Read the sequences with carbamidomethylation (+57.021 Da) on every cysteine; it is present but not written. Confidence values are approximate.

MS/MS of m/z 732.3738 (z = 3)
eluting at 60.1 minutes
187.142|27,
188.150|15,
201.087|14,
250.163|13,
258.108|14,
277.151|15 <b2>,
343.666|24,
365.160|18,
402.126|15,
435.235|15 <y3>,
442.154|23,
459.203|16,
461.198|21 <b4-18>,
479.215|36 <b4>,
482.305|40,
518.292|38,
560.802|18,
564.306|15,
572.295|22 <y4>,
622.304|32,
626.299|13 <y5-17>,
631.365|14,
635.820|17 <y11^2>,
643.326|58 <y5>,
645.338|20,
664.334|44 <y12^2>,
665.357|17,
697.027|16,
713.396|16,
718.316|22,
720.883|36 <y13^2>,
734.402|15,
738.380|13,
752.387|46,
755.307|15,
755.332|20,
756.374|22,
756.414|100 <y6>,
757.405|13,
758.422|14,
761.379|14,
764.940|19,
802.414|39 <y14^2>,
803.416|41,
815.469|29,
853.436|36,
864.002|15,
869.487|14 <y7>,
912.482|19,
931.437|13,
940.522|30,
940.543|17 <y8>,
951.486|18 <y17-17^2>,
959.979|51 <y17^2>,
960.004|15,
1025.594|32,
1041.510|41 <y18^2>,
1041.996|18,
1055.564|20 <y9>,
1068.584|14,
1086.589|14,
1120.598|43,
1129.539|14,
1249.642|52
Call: IYN(deam)SIYIGSQDALIAHYPR 0.95
PTMs: deamidation on N3; Monoisotopic mass: 2194.1059 Da; Matched intensity: 36%; Bonds covered: 14 of 18; Species: Homo sapiens; Order not fixed by the main ion series: N3-S4, S9-Q10, Y17-R19

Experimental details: Derived from Homo sapiens. Proteins were proteolysed with trypsin. Acquisition instrument: autoflex.